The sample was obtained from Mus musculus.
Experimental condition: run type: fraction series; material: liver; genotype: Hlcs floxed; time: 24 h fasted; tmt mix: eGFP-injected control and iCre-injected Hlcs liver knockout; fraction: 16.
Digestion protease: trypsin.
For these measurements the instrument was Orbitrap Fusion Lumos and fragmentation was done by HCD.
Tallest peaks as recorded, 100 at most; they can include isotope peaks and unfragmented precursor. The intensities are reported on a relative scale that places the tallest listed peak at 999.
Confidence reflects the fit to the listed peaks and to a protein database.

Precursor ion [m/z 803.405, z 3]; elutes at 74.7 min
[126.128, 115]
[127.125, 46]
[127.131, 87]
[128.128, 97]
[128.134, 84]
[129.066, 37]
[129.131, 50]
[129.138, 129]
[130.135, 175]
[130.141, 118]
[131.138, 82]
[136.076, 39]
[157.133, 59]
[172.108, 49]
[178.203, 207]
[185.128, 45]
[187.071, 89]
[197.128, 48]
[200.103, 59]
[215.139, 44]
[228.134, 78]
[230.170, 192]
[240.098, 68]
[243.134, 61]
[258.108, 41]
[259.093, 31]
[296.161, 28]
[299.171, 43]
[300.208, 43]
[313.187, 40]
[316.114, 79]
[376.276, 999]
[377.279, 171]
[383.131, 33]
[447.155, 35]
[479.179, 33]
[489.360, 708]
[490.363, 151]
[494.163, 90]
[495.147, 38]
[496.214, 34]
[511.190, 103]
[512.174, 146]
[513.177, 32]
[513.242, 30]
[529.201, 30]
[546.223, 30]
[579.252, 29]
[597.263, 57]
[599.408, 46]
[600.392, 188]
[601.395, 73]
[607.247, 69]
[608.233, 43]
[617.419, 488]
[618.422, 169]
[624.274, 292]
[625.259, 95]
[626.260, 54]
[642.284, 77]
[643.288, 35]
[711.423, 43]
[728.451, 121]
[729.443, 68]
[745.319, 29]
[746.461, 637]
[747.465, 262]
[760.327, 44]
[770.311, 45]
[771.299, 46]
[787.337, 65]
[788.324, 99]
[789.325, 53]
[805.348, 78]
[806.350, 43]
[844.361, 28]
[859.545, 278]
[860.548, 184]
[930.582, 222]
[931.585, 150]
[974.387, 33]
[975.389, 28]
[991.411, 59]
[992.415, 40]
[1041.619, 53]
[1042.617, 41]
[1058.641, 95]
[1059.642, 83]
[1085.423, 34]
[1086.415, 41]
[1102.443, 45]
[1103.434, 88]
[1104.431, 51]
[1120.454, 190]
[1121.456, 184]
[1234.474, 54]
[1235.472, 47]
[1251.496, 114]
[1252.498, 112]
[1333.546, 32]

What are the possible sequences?
EGGGNNLYGEEMVQALEQLK(tmt)
Posterior probability: 99%

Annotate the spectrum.
- 376.276: y1
- 489.360: y2
- 617.419: y3
- 746.461: y4
- 859.545: y5
- 930.582: y6
- 1058.641: y7
- 187.071: b2
- 529.201: b6
- 642.284: b7
- 805.348: b8
- 991.411: b10
- 1120.454: b11
- 1251.496: b12
- 599.408: y3-H2O
- 600.392: y3-NH3
- 728.451: y4-H2O
- 1041.619: y7-NH3
- 511.190: b6-H2O
- 512.174: b6-NH3
- 624.274: b7-H2O
- 625.259: b7-NH3
- 787.337: b8-H2O
- 788.324: b8-NH3
- 844.361: b9-H2O
- 974.387: b10-NH3
- 1102.443: b11-H2O
- 1103.434: b11-NH3
- 1234.474: b12-NH3
- 1333.546: b13-NH3
- 157.133: internal-AL-CO
- 172.108: internal-QA-CO
- 185.128: internal-AL
- 200.103: internal-QA
- 215.139: internal-LE-CO
- 228.134: internal-NL
- 240.098: internal-EQ-H2O
- 243.134: internal-LE
- 258.108: internal-EQ
- 259.093: internal-EE
- 299.171: internal-VQA
- 313.187: internal-QAL
- 316.114: internal-GEE
- 447.155: internal-GEEM
- 479.179: internal-YGEE
- 136.076: imm(Y)
- 230.170: cleaved tag
- 126.128: reporter ion
- 127.125: reporter ion
- 127.131: reporter ion
- 128.128: reporter ion
- 128.134: reporter ion
- 129.131: reporter ion
- 129.138: reporter ion
- 130.135: reporter ion
- 130.141: reporter ion
- 131.138: reporter ion
- 377.279: y1 M+1
- 490.363: y2 M+1
- 513.177: b6-NH3 M+1
- 601.395: y3-NH3 M+1
- 618.422: y3 M+1
- 626.260: b7-NH3 M+1
- 643.288: b7 M+1
- 747.465: y4 M+1
- 789.325: b8-NH3 M+1
- 806.350: b8 M+1
- 860.548: y5 M+1
- 931.585: y6 M+1
- 975.389: b10-NH3 M+1
- 992.415: b10 M+1
- 1042.617: y7-NH3 M+1
- 1059.642: y7 M+1
- 1104.431: b11-NH3 M+1
- 1121.456: b11 M+1
- 1235.472: b12-NH3 M+1
- 1252.498: b12 M+1

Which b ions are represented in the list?
b2, b6, b7, b8, b10, b11 and b12.